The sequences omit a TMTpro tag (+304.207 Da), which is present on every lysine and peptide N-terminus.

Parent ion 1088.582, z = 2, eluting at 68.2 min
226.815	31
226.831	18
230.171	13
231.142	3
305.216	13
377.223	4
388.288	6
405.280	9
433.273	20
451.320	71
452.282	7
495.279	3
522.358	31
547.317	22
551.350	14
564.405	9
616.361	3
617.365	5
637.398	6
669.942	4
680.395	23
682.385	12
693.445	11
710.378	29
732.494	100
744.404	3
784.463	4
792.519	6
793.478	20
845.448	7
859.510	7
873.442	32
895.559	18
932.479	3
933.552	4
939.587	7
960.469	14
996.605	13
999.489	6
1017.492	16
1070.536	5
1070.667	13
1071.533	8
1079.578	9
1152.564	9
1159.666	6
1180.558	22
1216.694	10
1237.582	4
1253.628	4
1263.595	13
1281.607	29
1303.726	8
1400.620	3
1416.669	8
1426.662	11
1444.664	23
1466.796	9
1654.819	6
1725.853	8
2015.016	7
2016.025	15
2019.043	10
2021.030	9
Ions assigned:
m/z 451.320: y1 +K
m/z 522.358: y2 +A
m/z 732.494: y4 +PL
m/z 895.559: y5 +Y
m/z 996.605: y6 +T
m/z 1159.666: y7 +Y
m/z 1216.694: y8 +G
m/z 1303.726: y9 +S
m/z 1466.796: y10 +Y
m/z 433.273: b1 +Q
m/z 547.317: b2 +N
m/z 710.378: b3 +Y
m/z 873.442: b4 +Y
m/z 960.469: b5 +S
m/z 1017.492: b6 +G
m/z 1180.558: b7 +Y
m/z 1281.607: b8 +T
m/z 1444.664: b9 +Y
m/z 1654.819: b11 +PL
m/z 1725.853: b12 +A
m/z 999.489: b6-H2O
m/z 1263.595: b8-H2O
m/z 1426.662: b9-H2O
m/z 405.280: a1
m/z 682.385: a3
m/z 845.448: a4
m/z 932.479: a5
m/z 1152.564: a7
m/z 1416.669: a9
m/z 1079.578: parent-H2O++
m/z 305.216: whole tag
First choice: QNYYSGYTYPLAK
Confidence in the match: very strong, 99%
Modified residues: only the fixed ones
Theoretical neutral mass: 2175.1498 Da
Share of listed intensity explained: 67%
Bond coverage: 11 of 12
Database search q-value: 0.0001
Protein: Putative inactivated Zn-dependent peptidase, PMBA ortholog (pmbA, Q6MPA0)
Taxon: Bdellovibrio bacteriovorus

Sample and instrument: The material is from Bdellovibrio bacteriovorus HD100. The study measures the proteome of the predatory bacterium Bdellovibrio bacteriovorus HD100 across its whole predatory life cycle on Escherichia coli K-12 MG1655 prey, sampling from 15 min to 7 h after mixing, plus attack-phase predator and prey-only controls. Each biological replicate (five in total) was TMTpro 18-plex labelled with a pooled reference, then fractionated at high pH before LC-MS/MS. Experimental condition: strain: HD100 and K-12 MG1655; material: cell pellet; genotype: wild type; medium: Ca/HEPES buffer. The digestion used trypsin. The data come from Orbitrap Fusion Lumos.